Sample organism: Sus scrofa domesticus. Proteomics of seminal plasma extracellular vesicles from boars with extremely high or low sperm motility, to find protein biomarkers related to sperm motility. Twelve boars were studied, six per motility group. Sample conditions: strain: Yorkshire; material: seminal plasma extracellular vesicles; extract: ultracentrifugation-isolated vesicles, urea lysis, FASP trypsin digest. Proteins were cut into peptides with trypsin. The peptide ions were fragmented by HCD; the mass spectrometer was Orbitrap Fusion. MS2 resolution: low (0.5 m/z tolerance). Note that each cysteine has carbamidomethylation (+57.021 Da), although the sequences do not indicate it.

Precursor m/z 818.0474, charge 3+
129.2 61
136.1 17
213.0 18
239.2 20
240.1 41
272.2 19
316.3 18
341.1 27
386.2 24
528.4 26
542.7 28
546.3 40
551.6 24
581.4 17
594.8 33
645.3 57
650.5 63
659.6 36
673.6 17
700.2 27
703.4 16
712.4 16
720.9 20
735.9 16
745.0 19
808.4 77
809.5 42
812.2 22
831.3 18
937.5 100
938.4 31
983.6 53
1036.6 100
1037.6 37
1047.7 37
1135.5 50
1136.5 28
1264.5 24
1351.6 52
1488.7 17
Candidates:
* ETQKGEYQHSEVVEYVCNPR: firm, 99%
Modified residues: only the fixed ones
Monoisotopic mass: 2451.1125 Da
Error: +3.2 ppm
Explained intensity: 71%
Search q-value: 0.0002
Assigned peaks:
Y immonium	136.1
y2	272.2
b3-18	341.1
y3	386.2
y4	546.3
b9(2+)	551.6
b10(2+)	594.8
y5	645.3
b11(2+)	659.6
b12-18(2+) or b12-17(2+)	700.2
y12(2+)	745.0
y6	808.4
y6+i	809.5
parent-18(3+)	812.2
y7	937.5
y7+i	938.4
y16(2+)	983.6
y8	1036.6
y8+i	1037.6
y17(2+)	1047.7
y9	1135.5
y9+i	1136.5
y10	1264.5
y11	1351.6
y12	1488.7